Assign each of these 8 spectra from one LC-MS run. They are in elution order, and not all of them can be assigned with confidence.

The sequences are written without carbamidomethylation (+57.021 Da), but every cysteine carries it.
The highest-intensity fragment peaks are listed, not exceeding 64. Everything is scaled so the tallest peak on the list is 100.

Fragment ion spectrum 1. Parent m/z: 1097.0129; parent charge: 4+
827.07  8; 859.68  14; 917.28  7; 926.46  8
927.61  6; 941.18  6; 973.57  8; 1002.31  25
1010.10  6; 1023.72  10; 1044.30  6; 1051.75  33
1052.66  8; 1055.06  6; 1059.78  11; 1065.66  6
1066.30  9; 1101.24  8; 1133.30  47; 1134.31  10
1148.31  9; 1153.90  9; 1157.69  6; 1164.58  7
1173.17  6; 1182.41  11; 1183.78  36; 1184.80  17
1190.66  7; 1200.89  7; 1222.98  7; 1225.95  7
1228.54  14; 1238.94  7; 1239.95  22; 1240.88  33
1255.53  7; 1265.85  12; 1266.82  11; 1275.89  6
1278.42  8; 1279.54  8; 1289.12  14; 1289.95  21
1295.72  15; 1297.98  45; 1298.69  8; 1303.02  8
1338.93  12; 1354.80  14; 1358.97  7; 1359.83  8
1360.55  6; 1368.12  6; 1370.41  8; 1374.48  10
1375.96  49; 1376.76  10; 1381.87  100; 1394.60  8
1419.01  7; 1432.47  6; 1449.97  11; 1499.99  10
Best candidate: LQEESDLELAKETFGVNNTVYGIDAM(ox)NPSSRDDFTEFGK as its M+2 isotope
Chance of being right: 35%
Next best: LQEESDLELAKETFGVNNTVYGIDAM(ox)N(deam)PSSRDDFTEFGK as its M+1 isotope, 20%; LQEESDLELAKETFGVNN(deam)TVYGIDAM(ox)NPSSRDDFTEFGK as its M+1 isotope, 10%; another sequence or form, 35%
Peaks accounted for for the first candidate:
827.07  8 [unknown]; 859.68  14 [unknown]; 917.28  7 [unknown]; 926.46  8 [b8-18]
927.61  6 [unknown]; 941.18  6 [unknown]; 973.57  8 [y17(2+)]; 1002.31  25 [unknown]
1010.10  6 [unknown]; 1023.72  10 [unknown]; 1044.30  6 [unknown]; 1051.75  33 [unknown]
1052.66  8 [unknown]; 1055.06  6 [unknown]; 1059.78  11 [unknown]; 1065.66  6 [unknown]
1066.30  9 [unknown]; 1101.24  8 [unknown]; 1133.30  47 [y20(2+)]; 1134.31  10 [unknown]
1148.31  9 [unknown]; 1153.90  9 [unknown]; 1157.69  6 [unknown]; 1164.58  7 [unknown]
1173.17  6 [unknown]; 1182.41  11 [unknown]; 1183.78  36 [y21(2+)]; 1184.80  17 [unknown]
1190.66  7 [unknown]; 1200.89  7 [unknown]; 1222.98  7 [unknown]; 1225.95  7 [unknown]
1228.54  14 [unknown]; 1238.94  7 [unknown]; 1239.95  22 [unknown]; 1240.88  33 [y22(2+)]
1255.53  7 [unknown]; 1265.85  12 [unknown]; 1266.82  11 [unknown]; 1275.89  6 [unknown]
1278.42  8 [unknown]; 1279.54  8 [unknown]; 1289.12  14 [unknown]; 1289.95  21 [unknown]
1295.72  15 [unknown]; 1297.98  45 [y23(2+)]; 1298.69  8 [unknown]; 1303.02  8 [unknown]
1338.93  12 [unknown]; 1354.80  14 [unknown]; 1358.97  7 [unknown]; 1359.83  8 [unknown]
1360.55  6 [unknown]; 1368.12  6 [unknown]; 1370.41  8 [unknown]; 1374.48  10 [unknown]
1375.96  49 [y25(2+)]; 1376.76  10 [unknown]; 1381.87  100 [unknown]; 1394.60  8 [unknown]
1419.01  7 [unknown]; 1432.47  6 [unknown]; 1449.97  11 [unknown]; 1499.99  10 [b27(2+) or y27(2+)]

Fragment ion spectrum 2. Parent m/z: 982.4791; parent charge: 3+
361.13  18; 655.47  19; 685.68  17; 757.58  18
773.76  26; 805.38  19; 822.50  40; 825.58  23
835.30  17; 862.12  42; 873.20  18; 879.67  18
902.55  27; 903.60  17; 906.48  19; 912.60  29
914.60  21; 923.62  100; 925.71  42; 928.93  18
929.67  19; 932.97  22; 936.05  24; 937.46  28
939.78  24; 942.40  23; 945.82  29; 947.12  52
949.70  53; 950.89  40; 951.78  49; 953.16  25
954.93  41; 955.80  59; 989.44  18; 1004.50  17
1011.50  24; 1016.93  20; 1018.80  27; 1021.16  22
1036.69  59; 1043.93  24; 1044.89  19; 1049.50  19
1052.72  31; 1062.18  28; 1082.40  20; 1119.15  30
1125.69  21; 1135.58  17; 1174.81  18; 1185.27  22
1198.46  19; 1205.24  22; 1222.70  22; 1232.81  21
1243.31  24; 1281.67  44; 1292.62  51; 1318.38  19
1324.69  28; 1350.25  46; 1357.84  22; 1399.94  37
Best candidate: YGDSICYIQHVDTGLWLTYQAVDVK as its M+1 isotope
Chance of being right: 90%
Theoretical neutral mass: 2943.4113 Da; Cleavages seen: 10 of 24; Stretches of unproven order: Y1-I5, C6-Y7, I8-L15, Y19-A21
Peaks accounted for:
361.13  18 [y3]; 655.47  19 [unknown]; 685.68  17 [unknown]; 757.58  18 [unknown]
773.76  26 [unknown]; 805.38  19 [unknown]; 822.50  40 [y7]; 825.58  23 [unknown]
835.30  17 [unknown]; 862.12  42 [b15(2+)]; 873.20  18 [unknown]; 879.67  18 [unknown]
902.55  27 [unknown]; 903.60  17 [unknown]; 906.48  19 [y8-17]; 912.60  29 [unknown]
914.60  21 [unknown]; 923.62  100 [y8]; 925.71  42 [unknown]; 928.93  18 [unknown]
929.67  19 [unknown]; 932.97  22 [unknown]; 936.05  24 [unknown]; 937.46  28 [unknown]
939.78  24 [unknown]; 942.40  23 [unknown]; 945.82  29 [unknown]; 947.12  52 [unknown]
949.70  53 [unknown]; 950.89  40 [unknown]; 951.78  49 [unknown]; 953.16  25 [unknown]
954.93  41 [b16(2+)]; 955.80  59 [unknown]; 989.44  18 [unknown]; 1004.50  17 [unknown]
1011.50  24 [b17(2+)]; 1016.93  20 [unknown]; 1018.80  27 [unknown]; 1021.16  22 [unknown]
1036.69  59 [y9]; 1043.93  24 [y18(2+)]; 1044.89  19 [unknown]; 1049.50  19 [unknown]
1052.72  31 [unknown]; 1062.18  28 [b18(2+)]; 1082.40  20 [unknown]; 1119.15  30 [unknown]
1125.69  21 [unknown]; 1135.58  17 [unknown]; 1174.81  18 [unknown]; 1185.27  22 [unknown]
1198.46  19 [unknown]; 1205.24  22 [y20(2+)]; 1222.70  22 [y10]; 1232.81  21 [unknown]
1243.31  24 [b21(2+)]; 1281.67  44 [unknown]; 1292.62  51 [b22(2+)]; 1318.38  19 [unknown]
1324.69  28 [unknown]; 1350.25  46 [b23(2+)]; 1357.84  22 [unknown]; 1399.94  37 [b24(2+)]

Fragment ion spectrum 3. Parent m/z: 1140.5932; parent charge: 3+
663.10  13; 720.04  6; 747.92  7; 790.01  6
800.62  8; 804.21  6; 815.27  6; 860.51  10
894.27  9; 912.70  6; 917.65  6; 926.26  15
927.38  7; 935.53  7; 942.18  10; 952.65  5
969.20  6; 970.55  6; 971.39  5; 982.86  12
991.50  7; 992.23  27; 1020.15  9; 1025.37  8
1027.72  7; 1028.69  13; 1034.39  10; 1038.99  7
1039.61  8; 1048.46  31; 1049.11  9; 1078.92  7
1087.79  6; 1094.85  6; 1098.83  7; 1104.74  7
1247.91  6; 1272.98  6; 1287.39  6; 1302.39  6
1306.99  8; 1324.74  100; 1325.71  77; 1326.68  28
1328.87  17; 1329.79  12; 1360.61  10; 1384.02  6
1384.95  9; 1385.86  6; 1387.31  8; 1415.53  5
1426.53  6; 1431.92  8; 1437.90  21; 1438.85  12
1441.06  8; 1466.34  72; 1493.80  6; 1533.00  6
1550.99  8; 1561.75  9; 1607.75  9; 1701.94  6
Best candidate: unidentified

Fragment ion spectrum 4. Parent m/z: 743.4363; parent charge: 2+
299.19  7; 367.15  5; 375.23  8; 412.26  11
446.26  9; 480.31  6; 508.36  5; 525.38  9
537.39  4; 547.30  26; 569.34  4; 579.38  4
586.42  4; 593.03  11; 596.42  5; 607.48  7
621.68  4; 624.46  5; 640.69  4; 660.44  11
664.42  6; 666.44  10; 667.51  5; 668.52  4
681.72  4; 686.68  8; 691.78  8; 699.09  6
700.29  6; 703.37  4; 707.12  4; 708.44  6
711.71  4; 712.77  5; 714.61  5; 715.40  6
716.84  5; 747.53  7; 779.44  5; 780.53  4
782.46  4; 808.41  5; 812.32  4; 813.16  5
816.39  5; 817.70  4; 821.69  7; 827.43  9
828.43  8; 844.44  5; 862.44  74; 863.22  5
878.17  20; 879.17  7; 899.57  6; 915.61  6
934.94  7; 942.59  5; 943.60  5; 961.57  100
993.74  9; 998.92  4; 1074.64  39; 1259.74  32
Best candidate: LIGQIVS(fo)SITASLR
Chance of being right: 80%
Next best: LIGQIVSS(fo)ITASLR, 10%
Peaks accounted for for the first candidate:
299.19  7 [unknown]; 367.15  5 [unknown]; 375.23  8 [y3]; 412.26  11 [b4]
446.26  9 [y4]; 480.31  6 [unknown]; 508.36  5 [b5-17]; 525.38  9 [b5]
537.39  4 [unknown]; 547.30  26 [y5]; 569.34  4 [unknown]; 579.38  4 [unknown]
586.42  4 [unknown]; 593.03  11 [y11-18(2+)]; 596.42  5 [a6]; 607.48  7 [b6-17]
621.68  4 [unknown]; 624.46  5 [b6]; 640.69  4 [unknown]; 660.44  11 [y6]
664.42  6 [unknown]; 666.44  10 [unknown]; 667.51  5 [unknown]; 668.52  4 [unknown]
681.72  4 [unknown]; 686.68  8 [unknown]; 691.78  8 [unknown]; 699.09  6 [unknown]
700.29  6 [unknown]; 703.37  4 [unknown]; 707.12  4 [unknown]; 708.44  6 [unknown]
711.71  4 [unknown]; 712.77  5 [unknown]; 714.61  5 [unknown]; 715.40  6 [unknown]
716.84  5 [unknown]; 747.53  7 [y7]; 779.44  5 [unknown]; 780.53  4 [unknown]
782.46  4 [unknown]; 808.41  5 [b8-18]; 812.32  4 [unknown]; 813.16  5 [unknown]
816.39  5 [unknown]; 817.70  4 [unknown]; 821.69  7 [unknown]; 827.43  9 [unknown]
828.43  8 [unknown]; 844.44  5 [y8-18]; 862.44  74 [y8]; 863.22  5 [unknown]
878.17  20 [unknown]; 879.17  7 [unknown]; 899.57  6 [unknown]; 915.61  6 [unknown]
934.94  7 [unknown]; 942.59  5 [unknown]; 943.60  5 [y9-18]; 961.57  100 [y9]
993.74  9 [unknown]; 998.92  4 [unknown]; 1074.64  39 [y10]; 1259.74  32 [y12]

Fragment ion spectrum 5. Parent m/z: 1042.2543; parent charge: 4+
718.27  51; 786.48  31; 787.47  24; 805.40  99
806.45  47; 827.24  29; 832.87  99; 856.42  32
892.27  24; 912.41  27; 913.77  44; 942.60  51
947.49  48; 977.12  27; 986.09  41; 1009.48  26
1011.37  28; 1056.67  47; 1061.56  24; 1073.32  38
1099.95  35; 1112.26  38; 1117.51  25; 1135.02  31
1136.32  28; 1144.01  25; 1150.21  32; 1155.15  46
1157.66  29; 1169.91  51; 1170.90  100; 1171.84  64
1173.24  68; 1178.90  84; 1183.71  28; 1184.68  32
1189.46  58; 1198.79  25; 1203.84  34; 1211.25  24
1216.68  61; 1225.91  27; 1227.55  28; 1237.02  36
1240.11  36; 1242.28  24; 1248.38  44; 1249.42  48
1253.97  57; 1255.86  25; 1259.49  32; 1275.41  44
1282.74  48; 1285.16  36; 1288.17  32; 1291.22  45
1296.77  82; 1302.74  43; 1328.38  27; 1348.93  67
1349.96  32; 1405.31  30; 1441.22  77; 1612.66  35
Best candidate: LFEELAMDVYDEVDRRENDAVWLATQNHSTLVTER as its M+1 isotope
Chance of being right: 80%
Next best: LFEELAMDVYDEVDRREN(deam)DAVWLATQNHSTLVTER, 15%
Peaks accounted for for the first candidate:
718.27  51 [y6]; 786.48  31 [unknown]; 787.47  24 [unknown]; 805.40  99 [y7]
806.45  47 [y7 iso1]; 827.24  29 [unknown]; 832.87  99 [unknown]; 856.42  32 [unknown]
892.27  24 [unknown]; 912.41  27 [unknown]; 913.77  44 [b15(2+) or y16(2+)]; 942.60  51 [y8]
947.49  48 [y24(3+)]; 977.12  27 [unknown]; 986.09  41 [unknown]; 1009.48  26 [unknown]
1011.37  28 [unknown]; 1056.67  47 [y9]; 1061.56  24 [unknown]; 1073.32  38 [unknown]
1099.95  35 [unknown]; 1112.26  38 [unknown]; 1117.51  25 [unknown]; 1135.02  31 [unknown]
1136.32  28 [unknown]; 1144.01  25 [unknown]; 1150.21  32 [unknown]; 1155.15  46 [y29(3+)]
1157.66  29 [unknown]; 1169.91  51 [unknown]; 1170.90  100 [y20(2+) or b19(2+)]; 1171.84  64 [unknown]
1173.24  68 [unknown]; 1178.90  84 [y30(3+)]; 1183.71  28 [b30(3+) or a10]; 1184.68  32 [y10]
1189.46  58 [unknown]; 1198.79  25 [unknown]; 1203.84  34 [unknown]; 1211.25  24 [unknown]
1216.68  61 [unknown]; 1225.91  27 [unknown]; 1227.55  28 [unknown]; 1237.02  36 [unknown]
1240.11  36 [unknown]; 1242.28  24 [unknown]; 1248.38  44 [unknown]; 1249.42  48 [unknown]
1253.97  57 [unknown]; 1255.86  25 [b21(2+)]; 1259.49  32 [y32(3+)]; 1275.41  44 [unknown]
1282.74  48 [unknown]; 1285.16  36 [unknown]; 1288.17  32 [unknown]; 1291.22  45 [unknown]
1296.77  82 [unknown]; 1302.74  43 [unknown]; 1328.38  27 [unknown]; 1348.93  67 [b22(2+)]
1349.96  32 [unknown]; 1405.31  30 [b23(2+)]; 1441.22  77 [unknown]; 1612.66  35 [b27(2+)]

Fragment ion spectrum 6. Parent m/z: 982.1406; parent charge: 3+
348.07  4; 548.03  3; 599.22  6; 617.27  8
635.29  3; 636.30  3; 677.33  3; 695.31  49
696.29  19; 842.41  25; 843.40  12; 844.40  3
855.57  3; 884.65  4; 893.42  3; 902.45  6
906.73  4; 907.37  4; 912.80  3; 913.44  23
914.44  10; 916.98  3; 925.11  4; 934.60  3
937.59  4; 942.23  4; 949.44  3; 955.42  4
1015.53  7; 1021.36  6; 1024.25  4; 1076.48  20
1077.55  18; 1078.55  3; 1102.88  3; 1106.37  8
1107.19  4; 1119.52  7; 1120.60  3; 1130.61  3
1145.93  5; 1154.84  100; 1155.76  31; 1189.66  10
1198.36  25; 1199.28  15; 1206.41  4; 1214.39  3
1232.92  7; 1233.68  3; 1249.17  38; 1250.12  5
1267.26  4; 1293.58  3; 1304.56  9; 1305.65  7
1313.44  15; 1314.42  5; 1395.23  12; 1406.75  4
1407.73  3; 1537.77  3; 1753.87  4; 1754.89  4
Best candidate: GPYETSPGLLDYLTMDIYAFPAGHASR as its M+2 isotope
Chance of being right: 99%
Theoretical neutral mass: 2941.3956 Da; Cleavages seen: 14 of 26; Stretches of unproven order: G1-Y3, E4-T5, P7-L9, T14-M15, P21-R27
Peaks accounted for:
348.07  4 [unknown]; 548.03  3 [unknown]; 599.22  6 [unknown]; 617.27  8 [b6-18]
635.29  3 [b6]; 636.30  3 [unknown]; 677.33  3 [y7-18]; 695.31  49 [y7]
696.29  19 [y7 iso1]; 842.41  25 [y8]; 843.40  12 [y8 iso1]; 844.40  3 [unknown]
855.57  3 [unknown]; 884.65  4 [unknown]; 893.42  3 [unknown]; 902.45  6 [b9]
906.73  4 [unknown]; 907.37  4 [unknown]; 912.80  3 [unknown]; 913.44  23 [y9]
914.44  10 [y9 iso1]; 916.98  3 [unknown]; 925.11  4 [unknown]; 934.60  3 [unknown]
937.59  4 [unknown]; 942.23  4 [unknown]; 949.44  3 [unknown]; 955.42  4 [y17-18(2+)]
1015.53  7 [b10]; 1021.36  6 [unknown]; 1024.25  4 [unknown]; 1076.48  20 [y10]
1077.55  18 [unknown]; 1078.55  3 [unknown]; 1102.88  3 [unknown]; 1106.37  8 [unknown]
1107.19  4 [unknown]; 1119.52  7 [unknown]; 1120.60  3 [unknown]; 1130.61  3 [b11]
1145.93  5 [unknown]; 1154.84  100 [y21(2+)]; 1155.76  31 [unknown]; 1189.66  10 [y11]
1198.36  25 [y22(2+)]; 1199.28  15 [unknown]; 1206.41  4 [unknown]; 1214.39  3 [unknown]
1232.92  7 [unknown]; 1233.68  3 [unknown]; 1249.17  38 [unknown]; 1250.12  5 [unknown]
1267.26  4 [unknown]; 1293.58  3 [b12]; 1304.56  9 [y12]; 1305.65  7 [unknown]
1313.44  15 [y24(2+)]; 1314.42  5 [unknown]; 1395.23  12 [unknown]; 1406.75  4 [b13]
1407.73  3 [b13 iso1]; 1537.77  3 [unknown]; 1753.87  4 [b16]; 1754.89  4 [b16 iso1]

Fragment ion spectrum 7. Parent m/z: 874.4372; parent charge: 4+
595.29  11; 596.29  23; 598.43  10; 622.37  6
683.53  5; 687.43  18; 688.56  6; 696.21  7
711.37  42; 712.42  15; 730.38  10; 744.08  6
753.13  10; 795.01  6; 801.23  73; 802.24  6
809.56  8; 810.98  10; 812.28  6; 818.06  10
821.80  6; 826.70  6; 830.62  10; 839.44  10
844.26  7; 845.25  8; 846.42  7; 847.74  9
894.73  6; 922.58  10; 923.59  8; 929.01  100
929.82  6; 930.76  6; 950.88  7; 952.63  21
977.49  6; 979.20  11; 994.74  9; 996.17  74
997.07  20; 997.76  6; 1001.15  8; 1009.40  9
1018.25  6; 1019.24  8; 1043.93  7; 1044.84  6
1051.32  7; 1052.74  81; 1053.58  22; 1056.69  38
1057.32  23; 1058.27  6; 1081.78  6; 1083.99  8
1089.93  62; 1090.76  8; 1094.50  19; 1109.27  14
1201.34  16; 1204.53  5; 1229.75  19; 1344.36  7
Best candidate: DLVNRLPGGN(deam)GPSILSDETVAAICCALHEVTSK
Chance of being right: 70%
Next best: DLVN(deam)RLPGGNGPSILSDETVAAICCALHEVTSK, 15%; another sequence or form, 15%
Peaks accounted for for the first candidate:
595.29  11 [unknown]; 596.29  23 [b12(2+)]; 598.43  10 [b5]; 622.37  6 [unknown]
683.53  5 [unknown]; 687.43  18 [unknown]; 688.56  6 [unknown]; 696.21  7 [unknown]
711.37  42 [b6]; 712.42  15 [b6 iso1]; 730.38  10 [y13(2+)]; 744.08  6 [unknown]
753.13  10 [b15(2+)]; 795.01  6 [unknown]; 801.23  73 [y22(3+)]; 802.24  6 [unknown]
809.56  8 [unknown]; 810.98  10 [unknown]; 812.28  6 [unknown]; 818.06  10 [unknown]
821.80  6 [unknown]; 826.70  6 [unknown]; 830.62  10 [y15(2+)]; 839.44  10 [unknown]
844.26  7 [unknown]; 845.25  8 [unknown]; 846.42  7 [unknown]; 847.74  9 [unknown]
894.73  6 [unknown]; 922.58  10 [b9]; 923.59  8 [unknown]; 929.01  100 [y27(3+)]
929.82  6 [unknown]; 930.76  6 [unknown]; 950.88  7 [unknown]; 952.63  21 [y17(2+)]
977.49  6 [unknown]; 979.20  11 [unknown]; 994.74  9 [unknown]; 996.17  74 [y18(2+)]
997.07  20 [unknown]; 997.76  6 [unknown]; 1001.15  8 [unknown]; 1009.40  9 [unknown]
1018.25  6 [unknown]; 1019.24  8 [unknown]; 1043.93  7 [unknown]; 1044.84  6 [unknown]
1051.32  7 [unknown]; 1052.74  81 [y19(2+)]; 1053.58  22 [unknown]; 1056.69  38 [y30(3+)]
1057.32  23 [unknown]; 1058.27  6 [unknown]; 1081.78  6 [unknown]; 1083.99  8 [unknown]
1089.93  62 [b22(2+) or y31(3+)]; 1090.76  8 [unknown]; 1094.50  19 [b11]; 1109.27  14 [y20(2+)]
1201.34  16 [y22(2+)]; 1204.53  5 [y10]; 1229.75  19 [y23(2+)]; 1344.36  7 [y26(2+)]

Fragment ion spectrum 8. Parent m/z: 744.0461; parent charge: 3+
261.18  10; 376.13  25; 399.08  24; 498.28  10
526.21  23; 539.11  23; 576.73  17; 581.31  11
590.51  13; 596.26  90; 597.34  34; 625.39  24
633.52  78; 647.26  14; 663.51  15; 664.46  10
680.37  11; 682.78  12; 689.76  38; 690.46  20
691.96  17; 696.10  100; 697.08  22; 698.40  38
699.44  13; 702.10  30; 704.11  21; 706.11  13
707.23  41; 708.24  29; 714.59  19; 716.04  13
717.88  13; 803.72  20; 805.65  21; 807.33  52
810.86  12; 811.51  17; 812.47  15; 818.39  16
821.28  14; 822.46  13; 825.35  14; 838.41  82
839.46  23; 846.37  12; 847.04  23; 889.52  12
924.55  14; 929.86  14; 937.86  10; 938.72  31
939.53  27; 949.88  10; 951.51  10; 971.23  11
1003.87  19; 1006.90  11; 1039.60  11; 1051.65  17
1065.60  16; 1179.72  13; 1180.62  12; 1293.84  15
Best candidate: (fo)-VPEGDVTVILNNLLEGYDNK
Chance of being right: 40%
Next best: VPEGDVT(fo)VILNNLLEGYDNK, 10%; another sequence or form, 50%
Peaks accounted for for the first candidate:
261.18  10 [y2]; 376.13  25 [y3]; 399.08  24 [unknown]; 498.28  10 [unknown]
526.21  23 [b5]; 539.11  23 [y4]; 576.73  17 [unknown]; 581.31  11 [unknown]
590.51  13 [y10(2+)]; 596.26  90 [y5]; 597.34  34 [y5 iso1]; 625.39  24 [b6]
633.52  78 [unknown]; 647.26  14 [unknown]; 663.51  15 [unknown]; 664.46  10 [unknown]
680.37  11 [unknown]; 682.78  12 [unknown]; 689.76  38 [unknown]; 690.46  20 [unknown]
691.96  17 [unknown]; 696.10  100 [unknown]; 697.08  22 [unknown]; 698.40  38 [unknown]
699.44  13 [unknown]; 702.10  30 [unknown]; 704.11  21 [unknown]; 706.11  13 [unknown]
707.23  41 [unknown]; 708.24  29 [unknown]; 714.59  19 [unknown]; 716.04  13 [unknown]
717.88  13 [unknown]; 803.72  20 [y14(2+)]; 805.65  21 [unknown]; 807.33  52 [b8-18]
810.86  12 [unknown]; 811.51  17 [unknown]; 812.47  15 [unknown]; 818.39  16 [b15(2+)]
821.28  14 [unknown]; 822.46  13 [unknown]; 825.35  14 [b8]; 838.41  82 [y7]
839.46  23 [y7 iso1]; 846.37  12 [b16(2+)]; 847.04  23 [unknown]; 889.52  12 [unknown]
924.55  14 [unknown]; 929.86  14 [unknown]; 937.86  10 [unknown]; 938.72  31 [unknown]
939.53  27 [unknown]; 949.88  10 [unknown]; 951.51  10 [y8]; 971.23  11 [unknown]
1003.87  19 [unknown]; 1006.90  11 [unknown]; 1039.60  11 [unknown]; 1051.65  17 [b10]
1065.60  16 [y9]; 1179.72  13 [unknown]; 1180.62  12 [unknown]; 1293.84  15 [unknown]

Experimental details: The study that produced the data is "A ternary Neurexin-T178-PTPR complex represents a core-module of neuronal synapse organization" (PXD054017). Species listed for the study: Mus musculus and Rattus norvegicus. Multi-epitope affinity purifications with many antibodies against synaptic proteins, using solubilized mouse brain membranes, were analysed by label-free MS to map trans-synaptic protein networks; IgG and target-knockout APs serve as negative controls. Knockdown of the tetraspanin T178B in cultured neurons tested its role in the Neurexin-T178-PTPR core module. Brain or neuron membrane fractions solubilized in CL-91, affinity-purified, run briefly on SDS-PAGE, lanes cut in two sections, in-gel trypsin digest; nanoLC C18, acetic acid/acetonitrile gradient, Orbitrap Elite (CID top10) or Q Exactive HF-X (HCD top25), positive mode. Sample details: material: brain membrane fraction; treatment: affinity purification with anti-GBRG2; method: Orbitrap Elite, CID top10. The protein sample was treated with trypsin for digestion. Fragment m/z values are accurate only to about 0.5.